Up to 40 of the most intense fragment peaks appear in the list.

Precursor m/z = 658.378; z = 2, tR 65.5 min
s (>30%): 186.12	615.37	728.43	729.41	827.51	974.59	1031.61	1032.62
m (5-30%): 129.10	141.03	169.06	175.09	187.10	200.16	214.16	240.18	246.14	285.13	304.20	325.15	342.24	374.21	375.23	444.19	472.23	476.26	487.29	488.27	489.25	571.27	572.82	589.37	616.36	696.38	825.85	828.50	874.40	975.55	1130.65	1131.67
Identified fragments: y1 +R = 175.09 | y2 +A = 246.14 | y3 +Q = 374.21 | y4 +L = 487.29 | y5 +Q = 615.37 | y6 +I = 728.43 | y7 +V = 827.51 | y8 +F = 974.59 | y9 +G = 1031.61 | y10 +V = 1130.65 | b2 +AN = 186.12 | b3 +V = 285.13 | b4 +G = 342.24 | b5 +F = 489.25 | b2-NH3 = 169.06 | b4-NH3 = 325.15 | b5-NH3 = 472.23 | b6-NH3 = 571.27 | y5+i = 616.36 | y6+i = 729.41 | y7+i = 828.50 | y8+i = 975.55 | y9+i = 1032.62 | y10+i = 1131.67
Ranked matches: {"ANVGFVIQLQAR": 0.99}
PTMs: none; Elemental formula: C59H98N18O16; Bond coverage: 10 of 11; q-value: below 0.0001; Protein match: Ras GTPase-activating-like protein IQGAP3 (IQGAP3, Q86VI3); Position in protein: 729-740; Organism: Homo sapiens; Observed mass: 1314.741 Da

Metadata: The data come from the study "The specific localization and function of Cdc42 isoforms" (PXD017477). The sample analysed here came from Homo sapiens. Experimental condition: strain: HEK; material: cell lysate; extract: GFP-Trap immunoprecipitation, on-bead trypsin/LysC digest; time: 2 days after transfection. enzyme=trypsin. The mass spectrometer used was Orbitrap Fusion, with HCD as the fragmentation method. Fragments were measured at unit resolution, so match them within 0.5 m/z.